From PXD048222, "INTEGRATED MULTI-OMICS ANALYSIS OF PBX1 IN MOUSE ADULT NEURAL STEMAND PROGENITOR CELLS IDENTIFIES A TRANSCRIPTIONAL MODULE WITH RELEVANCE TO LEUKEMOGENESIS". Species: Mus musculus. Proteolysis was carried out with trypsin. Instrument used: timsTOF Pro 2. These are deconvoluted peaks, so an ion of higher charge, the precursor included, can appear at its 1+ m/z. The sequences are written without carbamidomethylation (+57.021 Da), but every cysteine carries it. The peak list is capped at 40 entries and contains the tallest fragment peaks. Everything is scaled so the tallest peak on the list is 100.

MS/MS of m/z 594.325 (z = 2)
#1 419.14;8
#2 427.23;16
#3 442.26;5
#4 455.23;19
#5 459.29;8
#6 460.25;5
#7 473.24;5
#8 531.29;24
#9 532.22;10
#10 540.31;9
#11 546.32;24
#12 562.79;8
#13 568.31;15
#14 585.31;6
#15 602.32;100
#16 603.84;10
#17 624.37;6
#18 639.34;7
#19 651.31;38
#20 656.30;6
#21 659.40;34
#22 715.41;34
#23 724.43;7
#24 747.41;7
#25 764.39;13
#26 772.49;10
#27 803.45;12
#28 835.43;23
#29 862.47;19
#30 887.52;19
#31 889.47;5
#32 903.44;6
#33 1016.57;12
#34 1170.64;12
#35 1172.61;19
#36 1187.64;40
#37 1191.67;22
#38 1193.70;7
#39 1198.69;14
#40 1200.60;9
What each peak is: 460.25 y4; 531.29 y5 +A; 602.32 y6 +A; 715.41 y7 +I; 862.47 y8 +F; 473.24 b4; 455.23 b4-H2O; 568.31 b5-H2O; 639.34 b6-H2O; 585.31 prec-H2O²⁺; 1187.64 prec
Peptide: EPVFIAAGDIR (very strong, 99%)
Mods: none
Molecular formula: C54H86N14O16
Calculated mass: 1186.6346 Da
Cleavages seen: 5 of 10
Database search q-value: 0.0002
Residues whose order the peaks leave open: E1-V3, G8-R11